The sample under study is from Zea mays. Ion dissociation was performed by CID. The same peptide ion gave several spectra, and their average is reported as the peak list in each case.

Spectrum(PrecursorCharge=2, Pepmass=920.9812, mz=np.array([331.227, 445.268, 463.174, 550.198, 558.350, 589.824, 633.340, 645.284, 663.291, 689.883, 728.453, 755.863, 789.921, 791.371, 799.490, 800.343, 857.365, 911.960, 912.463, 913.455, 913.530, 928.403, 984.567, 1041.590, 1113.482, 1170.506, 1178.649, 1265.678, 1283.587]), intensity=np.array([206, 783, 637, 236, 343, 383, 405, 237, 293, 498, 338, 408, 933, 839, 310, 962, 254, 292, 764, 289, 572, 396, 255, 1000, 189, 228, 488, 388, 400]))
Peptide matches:
1. FDAELSHGANAGLINALK, probability 0.99
Modifications: none
Chemical formula: C81H129N23O26
Calculated monoisotopic mass: 1839.9479 Da
Bonds covered: 14 of 17
Fragment annotation:
* 1041.590 = y11
* 800.343 = b7
* 789.921 = y16(2+)
* 791.371 = b16(2+)
* 445.268 = y4
* 912.463 = p-NH3(2+)
* 463.174 = b4
* 913.530 = y9
* 689.883 = y14(2+)
* 1178.649 = y12
* 755.863 = b15(2+)
* 633.340 = y13(2+)
* 1283.587 = b13
* 928.403 = b9
* 1265.678 = y13
* 589.824 = y12(2+)
* 558.350 = y5
* 728.453 = y7
* 799.490 = y8
* 663.291 = b6
* 911.960 = p-H2O(2+)
* 984.567 = y10
* 857.365 = b8
* 645.284 = b6-H2O
* 1170.506 = b12
* 331.227 = y3
* 1113.482 = b11